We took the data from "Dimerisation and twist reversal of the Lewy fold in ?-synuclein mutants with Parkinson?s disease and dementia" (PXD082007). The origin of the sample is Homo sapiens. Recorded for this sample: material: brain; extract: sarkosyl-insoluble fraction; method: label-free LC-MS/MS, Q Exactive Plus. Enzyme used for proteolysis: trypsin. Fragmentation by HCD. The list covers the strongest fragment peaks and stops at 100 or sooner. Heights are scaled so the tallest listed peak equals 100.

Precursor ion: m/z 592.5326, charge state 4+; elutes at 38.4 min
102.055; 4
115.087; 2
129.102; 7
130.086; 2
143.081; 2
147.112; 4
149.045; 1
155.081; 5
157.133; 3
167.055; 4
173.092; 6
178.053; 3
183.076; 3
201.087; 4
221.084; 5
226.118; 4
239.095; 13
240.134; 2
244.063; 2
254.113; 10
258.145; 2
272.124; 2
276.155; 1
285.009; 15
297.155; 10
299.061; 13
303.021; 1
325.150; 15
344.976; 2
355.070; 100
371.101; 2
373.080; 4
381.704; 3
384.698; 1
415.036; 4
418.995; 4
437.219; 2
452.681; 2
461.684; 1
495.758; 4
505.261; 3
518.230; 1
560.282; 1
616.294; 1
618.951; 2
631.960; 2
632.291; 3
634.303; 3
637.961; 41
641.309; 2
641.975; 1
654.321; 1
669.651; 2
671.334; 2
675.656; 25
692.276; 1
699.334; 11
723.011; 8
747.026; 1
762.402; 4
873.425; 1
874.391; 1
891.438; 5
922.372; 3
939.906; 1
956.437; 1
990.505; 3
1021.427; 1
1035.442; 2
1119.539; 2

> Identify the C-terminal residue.
K = lysine.

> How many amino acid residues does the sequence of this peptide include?
Residue count: 22.

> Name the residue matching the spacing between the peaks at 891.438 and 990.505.
Peak-to-peak difference 99.067; matches valine (V), residue mass 99.068.

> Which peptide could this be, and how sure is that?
{"EAAALGSRGSC[Carbamidomethyl]STEVEKETQEK": 0.99}

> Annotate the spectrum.
637.961 = y17+++, 675.656 = y18+++, 325.150 = b4-H2O+, 699.334 = y19+++, 254.113 = b3-H2O+, 723.011 = y20+++, 129.102 = y1-H2O+, 173.092 = a2+, 891.438 = y7+, 147.112 = y1+, 762.402 = y6+, 201.087 = b2+, 495.758 = y8++, 102.055 = a1+, 183.076 = b2-H2O+, 634.303 = y5+, 505.261 = y4+, 990.505 = y8+, 381.704 = y6++, 130.086 = y1-NH3+, 115.087 = internal AA-CO, 143.081 = internal AA, 618.951 = y16+++, 437.219 = y7-H2O++, 272.124 = b3+, 258.145 = y2-H2O+, 276.155 = y2+, 956.437 = y17++, 873.425 = y7-H2O+, 616.294 = y5-H2O+, 560.282 = y9++, 654.321 = y11++